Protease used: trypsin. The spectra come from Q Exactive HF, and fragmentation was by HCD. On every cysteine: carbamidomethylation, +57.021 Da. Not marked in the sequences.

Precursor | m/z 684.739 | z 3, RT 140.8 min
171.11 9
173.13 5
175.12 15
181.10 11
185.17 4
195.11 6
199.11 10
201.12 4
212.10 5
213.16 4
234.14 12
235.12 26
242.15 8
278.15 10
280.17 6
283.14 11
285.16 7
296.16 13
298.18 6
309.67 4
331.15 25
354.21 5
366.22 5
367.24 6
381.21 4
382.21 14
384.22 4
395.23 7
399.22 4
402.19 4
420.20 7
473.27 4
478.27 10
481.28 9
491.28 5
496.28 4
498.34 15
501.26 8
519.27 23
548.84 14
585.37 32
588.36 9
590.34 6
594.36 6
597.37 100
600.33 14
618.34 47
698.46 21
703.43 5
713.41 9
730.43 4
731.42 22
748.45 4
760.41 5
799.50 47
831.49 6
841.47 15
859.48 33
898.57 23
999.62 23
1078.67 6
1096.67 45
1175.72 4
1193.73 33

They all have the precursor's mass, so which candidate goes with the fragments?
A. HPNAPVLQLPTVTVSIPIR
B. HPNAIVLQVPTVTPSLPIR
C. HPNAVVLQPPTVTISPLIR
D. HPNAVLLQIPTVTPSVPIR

Option: C; peptide: HPNAVVLQPPTVTISPLIR. Series b and y, matched ions: 5 for A, 5 for B, 19 for C and 4 for D.

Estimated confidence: confident
Explained peaks:
m/z 171.11: internal AV
m/z 173.13: internal TV-CO
m/z 175.12: y1
m/z 181.10: internal PT-H2O
m/z 185.17: internal VL-CO
m/z 195.11: internal PP
m/z 199.11: internal PT
m/z 201.12: internal TV
m/z 212.10: internal PN
m/z 213.16: internal VL
m/z 235.12: b2
m/z 242.15: internal LQ
m/z 278.15: internal PPT-H2O
m/z 280.17: internal PTV-H2O
m/z 283.14: internal PNA
m/z 285.16: internal NAV
m/z 296.16: internal PPT
m/z 298.18: internal PTV
m/z 309.67: b6 2+
m/z 331.15: b3-H2O
m/z 366.22: b7 2+
m/z 382.21: internal PNAV
m/z 384.22: internal NAVV
m/z 395.23: internal PPTV
m/z 399.22: internal PTVT
m/z 402.19: b4-H2O
m/z 420.20: b4
m/z 481.28: internal PNAVV
m/z 491.28: a5
m/z 496.28: internal PPTVT
m/z 498.34: y4
m/z 501.26: b5-H2O
m/z 519.27: b5
m/z 548.84: y10 2+
m/z 585.37: y5
m/z 588.36: y11-H2O 2+
m/z 590.34: a6
m/z 594.36: internal PNAVVL
m/z 597.37: y11 2+
m/z 600.33: b6-H2O
m/z 618.34: b6
m/z 698.46: y6
m/z 703.43: a7
m/z 713.41: b7-H2O
m/z 731.42: b7
m/z 799.50: y7
m/z 831.49: a8
m/z 841.47: b8-H2O
m/z 859.48: b8
m/z 898.57: y8
m/z 999.62: y9
m/z 1078.67: y10-H2O
m/z 1096.67: y10
m/z 1175.72: y11-H2O
m/z 1193.73: y11